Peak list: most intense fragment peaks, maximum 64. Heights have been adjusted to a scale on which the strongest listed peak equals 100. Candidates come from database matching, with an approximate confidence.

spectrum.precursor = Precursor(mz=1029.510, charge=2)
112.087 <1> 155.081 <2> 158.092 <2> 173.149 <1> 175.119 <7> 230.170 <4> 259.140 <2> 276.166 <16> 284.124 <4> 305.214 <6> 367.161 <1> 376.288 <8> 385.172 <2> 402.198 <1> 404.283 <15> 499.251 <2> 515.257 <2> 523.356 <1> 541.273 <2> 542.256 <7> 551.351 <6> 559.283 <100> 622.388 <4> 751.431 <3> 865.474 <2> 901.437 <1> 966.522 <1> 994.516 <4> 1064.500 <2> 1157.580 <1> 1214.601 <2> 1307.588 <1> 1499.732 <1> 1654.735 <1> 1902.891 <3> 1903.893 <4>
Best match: [TMTpro]-VFAENEYGIGDPGETR - 99%
Modified residues: a TMTpro tag on the N-terminus | Theoretical neutral mass: 2057.0026 Da | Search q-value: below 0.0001 | Protein: Titin (TTN, Q8WZ42) | Position in protein: 20787-20802 | Protein's organism: Homo sapiens | Order taken from the database: I9-D11, P12-E14
Interpreted peaks: imm R-NH3 (112.087), internal PG (155.081), y1-NH3 (158.092), y1 (175.119), y2-NH3 (259.140), y2 (276.166), internal PGE (284.124), intact tag (305.214), a1 (376.288), internal PGET (385.172), b1 (404.283), a2 (523.356), y5-H2O (541.273), y5-NH3 (542.256), b2 (551.351), y5 (559.283), b3 (622.388), b4 (751.431), b5 (865.474), y9 (901.437), a6 (966.522), b6 (994.516), y10 (1064.500), b7 (1157.580), b8 (1214.601), y12 (1307.588), b11 (1499.732), y15 (1654.735)

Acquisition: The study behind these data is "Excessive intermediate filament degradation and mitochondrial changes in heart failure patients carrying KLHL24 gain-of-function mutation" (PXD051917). The sample originates from Homo sapiens. Digestion protease: trypsin. Spectra from Orbitrap Exploris 480, fragmentation method HCD.